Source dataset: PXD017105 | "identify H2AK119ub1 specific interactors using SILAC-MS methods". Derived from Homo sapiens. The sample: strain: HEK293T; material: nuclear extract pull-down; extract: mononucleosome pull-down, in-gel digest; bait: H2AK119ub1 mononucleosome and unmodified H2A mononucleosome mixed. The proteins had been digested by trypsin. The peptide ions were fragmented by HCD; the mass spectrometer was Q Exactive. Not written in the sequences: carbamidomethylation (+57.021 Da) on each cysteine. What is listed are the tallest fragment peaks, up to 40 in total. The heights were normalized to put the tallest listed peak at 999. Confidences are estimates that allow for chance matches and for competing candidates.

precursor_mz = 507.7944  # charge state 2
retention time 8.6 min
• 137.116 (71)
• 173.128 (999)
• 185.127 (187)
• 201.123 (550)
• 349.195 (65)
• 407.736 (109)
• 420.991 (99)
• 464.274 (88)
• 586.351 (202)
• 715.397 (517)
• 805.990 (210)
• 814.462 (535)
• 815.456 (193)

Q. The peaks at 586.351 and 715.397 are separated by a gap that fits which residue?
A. Gap 129.046: glutamate (E), residue mass 129.043.

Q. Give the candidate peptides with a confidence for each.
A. SLVEQHK[+8.0142]R[+10.0083]
Estimated probability: 0.99

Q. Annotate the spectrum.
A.
173.13 a(2)
185.13 y(1)
201.12 b(2)
349.20 y(5)-H2O^2
407.74 y(6)^2
464.27 y(7)^2
586.35 y(4)
715.40 y(5)
814.46 y(6)

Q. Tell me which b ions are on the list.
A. b2.

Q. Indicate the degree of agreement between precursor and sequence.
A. The m/z should be 507.7941 in theory, so the error is +0.5 ppm.

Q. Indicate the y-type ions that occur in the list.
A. y1, y4, y5, y6 and y7.

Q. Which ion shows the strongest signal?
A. Ion: a(2). m/z: 173.128. Corresponds to the first 2 residues (SL), charge 1+, minus CO.